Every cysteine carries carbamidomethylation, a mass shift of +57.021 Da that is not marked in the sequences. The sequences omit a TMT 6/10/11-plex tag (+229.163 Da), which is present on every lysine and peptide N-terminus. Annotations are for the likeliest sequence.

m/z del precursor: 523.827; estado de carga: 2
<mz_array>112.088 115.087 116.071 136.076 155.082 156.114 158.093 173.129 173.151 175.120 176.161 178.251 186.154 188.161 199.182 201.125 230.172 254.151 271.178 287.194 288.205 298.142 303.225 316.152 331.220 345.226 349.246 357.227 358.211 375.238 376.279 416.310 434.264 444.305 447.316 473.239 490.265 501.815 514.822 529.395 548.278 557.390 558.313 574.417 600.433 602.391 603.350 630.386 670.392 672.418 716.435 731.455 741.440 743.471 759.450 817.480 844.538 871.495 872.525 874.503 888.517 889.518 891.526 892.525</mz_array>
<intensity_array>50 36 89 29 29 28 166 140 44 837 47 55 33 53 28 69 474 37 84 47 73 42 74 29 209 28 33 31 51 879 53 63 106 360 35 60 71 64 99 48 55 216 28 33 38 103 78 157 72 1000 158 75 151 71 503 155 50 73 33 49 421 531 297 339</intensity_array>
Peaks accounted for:
175.120,y1 +R
288.205,y2 +I
375.238,y3 +S
490.265,y4 +D
603.350,y5 +I
716.435,y6 +L
331.220,b1 +T
444.305,b2 +L
557.390,b3 +I
672.418,b4 +D
759.450,b5 +S
158.093,y1-NH3
271.178,y2-NH3
357.227,y3-H2O
358.211,y3-NH3
473.239,y4-NH3
741.440,b5-H2O
303.225,a1
416.310,a2
529.395,a3
731.455,a5
514.822,precursor-H2O²⁺
173.129,int(SI-CO)
201.125,int(SI)
298.142,int(IDS-H2O)
316.152,int(IDS)
112.088,imm R-NH3
230.172,intact tag
Possible sequences:
  TLIDSIR: confident, 99%
Elemental formula: C43[13C]4H84N11[15N]O14; Matched intensity: 64%; Bond coverage: 6 of 6; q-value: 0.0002; Organism: Desulfitobacterium hafniense; Residues whose order the peaks leave open: none

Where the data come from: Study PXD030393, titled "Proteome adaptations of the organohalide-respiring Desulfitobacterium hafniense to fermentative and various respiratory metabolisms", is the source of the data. Sample: Desulfitobacterium hafniense DCB-2. Sample details: strain: DCB-2; material: cells; extract: OFF-Gel peptide fraction; fraction: 07. Protease for the digest: trypsin. Spectra were recorded on Orbitrap Fusion Lumos using HCD fragmentation.